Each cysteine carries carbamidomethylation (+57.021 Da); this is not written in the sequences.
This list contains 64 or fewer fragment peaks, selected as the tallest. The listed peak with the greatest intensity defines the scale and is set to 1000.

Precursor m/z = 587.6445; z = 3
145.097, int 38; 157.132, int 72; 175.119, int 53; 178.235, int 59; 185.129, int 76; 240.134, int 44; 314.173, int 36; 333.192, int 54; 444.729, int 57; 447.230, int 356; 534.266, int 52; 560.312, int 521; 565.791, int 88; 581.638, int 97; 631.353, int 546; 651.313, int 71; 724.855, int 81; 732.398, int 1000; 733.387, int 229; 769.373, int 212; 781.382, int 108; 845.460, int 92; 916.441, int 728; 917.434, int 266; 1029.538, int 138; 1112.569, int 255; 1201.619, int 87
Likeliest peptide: IAEKPDDFLTALNSAR [0.99]
Modifications: none | Molecular formula: C77H125N21O26 | Calculated mass: 1759.9105 Da | Precursor error: +0.7 ppm | Organism: Drosophila melanogaster | Observed mass: 1759.912 Da | Order taken from the database: I1-A2, K4-D7, S14-A15
Peak assignments: 157.132 a2; 175.119 y1; 185.129 b2; 314.173 b3; 333.192 y3; 447.230 y4; 560.312 y5; 565.791 b10++; 581.638 p-H2O+++; 631.353 y6; 732.398 y7; 769.373 b7; 916.441 b8; 1029.538 b9; 1112.569 b10-H2O; 1201.619 b11

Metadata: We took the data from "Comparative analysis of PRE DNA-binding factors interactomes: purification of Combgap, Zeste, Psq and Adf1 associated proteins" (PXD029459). The sample originates from Drosophila melanogaster. Conditions of this sample: strain: S2 cells; material: nuclear extract; extract: immunoprecipitation eluate. Proteolysis was carried out with trypsin. Source instrument: Orbitrap Fusion Lumos.